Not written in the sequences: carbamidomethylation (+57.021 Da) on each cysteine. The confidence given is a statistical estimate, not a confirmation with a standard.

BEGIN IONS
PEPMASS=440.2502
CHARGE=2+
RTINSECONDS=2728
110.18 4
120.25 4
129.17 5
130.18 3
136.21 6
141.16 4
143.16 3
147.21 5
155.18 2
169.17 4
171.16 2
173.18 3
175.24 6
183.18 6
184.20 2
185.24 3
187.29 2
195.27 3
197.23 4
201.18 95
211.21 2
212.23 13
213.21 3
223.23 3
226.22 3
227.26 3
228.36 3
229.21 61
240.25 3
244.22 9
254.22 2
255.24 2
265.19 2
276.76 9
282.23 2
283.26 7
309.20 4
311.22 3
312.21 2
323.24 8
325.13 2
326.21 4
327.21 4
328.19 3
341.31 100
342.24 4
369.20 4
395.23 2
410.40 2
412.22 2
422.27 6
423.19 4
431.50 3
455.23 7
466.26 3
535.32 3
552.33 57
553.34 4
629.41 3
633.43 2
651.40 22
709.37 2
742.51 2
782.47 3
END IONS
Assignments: 147.21 y1 | 244.22 y2 | 341.31 y3 | 455.23 y4 | 552.33 y5 | 276.76 y5^2 | 651.40 y6 | 229.21 b2 | 129.17 y1-18 | 226.22 y2-18 | 323.24 y3-18 | 535.32 y5-17 | 633.43 y6-18 | 211.21 b2-18 | 212.23 b2-17 | 201.18 a2 | 553.34 y5+i
Leading candidate: DLVPNPPK, 99%
PTMs: none | Elemental formula: C40H66N10O12 | Theoretical neutral mass: 878.4862 Da | Error: -0.4 ppm | Cleavages seen: 6 of 7 | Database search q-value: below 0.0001 | Observed mass: 878.486 Da | Order taken from the database: D1-L2

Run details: Sampled organism(s): Salmonella phage SPN3US. Sample details: material: cells; medium: M9CA medium with glucose. Protein cleavage by trypsin. Mass spectrometer used: Orbitrap Fusion Lumos. Low-resolution MS/MS; allow 0.5 m/z on fragment masses.